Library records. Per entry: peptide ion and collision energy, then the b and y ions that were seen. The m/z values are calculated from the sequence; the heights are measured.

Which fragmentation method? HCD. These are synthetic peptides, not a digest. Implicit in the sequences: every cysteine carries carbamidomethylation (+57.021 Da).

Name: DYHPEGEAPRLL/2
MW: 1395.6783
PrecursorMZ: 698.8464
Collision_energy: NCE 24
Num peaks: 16
245.186 1 y2
416.156 100 b3
491.272 11 y9^2
498.340 5 y4
513.209 1 b4
559.801 54 y10^2
569.377 8 y5
576.757 4 b10^2
633.299 5 b11^2
641.333 32 y11^2
755.441 7 y7
828.316 4 b7
884.484 4 y8
899.353 4 b8
981.536 96 y9
1118.595 1 y10

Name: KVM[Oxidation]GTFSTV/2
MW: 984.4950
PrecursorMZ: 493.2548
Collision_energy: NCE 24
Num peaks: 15
118.086 68 y1
219.134 79 y2
228.171 3 b2
306.166 11 y3
340.675 1 b6^2
384.191 5 b7^2
432.228 2 b4
434.715 5 b8^2
453.234 5 y4
533.275 17 b5
611.304 3 y6
680.344 60 b6
758.339 3 y7
767.376 74 b7
868.423 100 b8

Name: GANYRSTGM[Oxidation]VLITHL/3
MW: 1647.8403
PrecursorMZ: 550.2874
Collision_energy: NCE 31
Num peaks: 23
129.066 33 b2
132.102 15 y1
242.150 5 y4^2
243.109 5 b3
269.161 100 y2
298.692 5 y5^2
370.208 81 y3
406.172 3 b4
477.709 22 b9^2
483.293 82 y4
527.243 12 b10^2
544.294 3 y10^2
562.273 13 b5
596.377 87 y5
622.345 10 y11^2
649.305 3 b6
695.445 42 y6
703.877 21 y12^2
750.353 17 b7
760.898 56 y13^2
807.374 30 b8
954.410 37 b9
1053.478 15 b10

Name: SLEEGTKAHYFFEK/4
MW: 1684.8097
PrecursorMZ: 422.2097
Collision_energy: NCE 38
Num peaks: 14
147.113 100 y1
201.123 27 b2
276.155 42 y2
423.224 71 y3
435.711 17 y6^2
471.229 10 y7^2
535.277 10 y8^2
570.292 51 y4
614.311 20 y10^2
678.833 8 y11^2
733.356 42 y5
870.414 29 y6
941.452 32 y7
1069.547 6 y8

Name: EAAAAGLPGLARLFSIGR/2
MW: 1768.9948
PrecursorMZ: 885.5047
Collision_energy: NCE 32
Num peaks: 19
175.119 60 y1
201.087 6 b2
232.140 22 y2
272.124 27 b3
343.161 22 b4
432.257 8 y4
471.220 38 b6
579.325 11 y5
584.304 36 b7
593.856 35 y11^2
650.398 20 y12^2
678.909 9 y13^2
692.409 9 y6
714.428 10 y14^2
749.946 9 y15^2
785.465 10 y16^2
820.983 100 y17^2
1186.705 42 y11
1595.890 9 b17

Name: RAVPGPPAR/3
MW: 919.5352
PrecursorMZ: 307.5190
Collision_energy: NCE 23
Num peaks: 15
172.108 1 y3^2
175.119 9 y1
212.637 2 b4^2
220.634 31 y4^2
228.146 5 b2
241.148 2 b5^2
246.156 2 y2
297.672 11 y6^2
327.214 49 b3
343.209 80 y3
424.267 1 b4
440.262 27 y4
481.288 100 b5
497.283 20 y5
594.336 3 y6

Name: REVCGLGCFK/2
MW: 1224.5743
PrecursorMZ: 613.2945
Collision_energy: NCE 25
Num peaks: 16
147.113 54 y1
294.181 72 y2
358.181 19 b6^2
385.219 18 b3
454.212 21 y3
466.707 8 b8^2
511.233 47 y4
545.250 19 b4
602.271 19 b5
681.339 6 y6
715.356 65 b6
772.377 39 b7
841.370 40 y7
932.408 100 b8
940.438 9 y8
1079.476 88 b9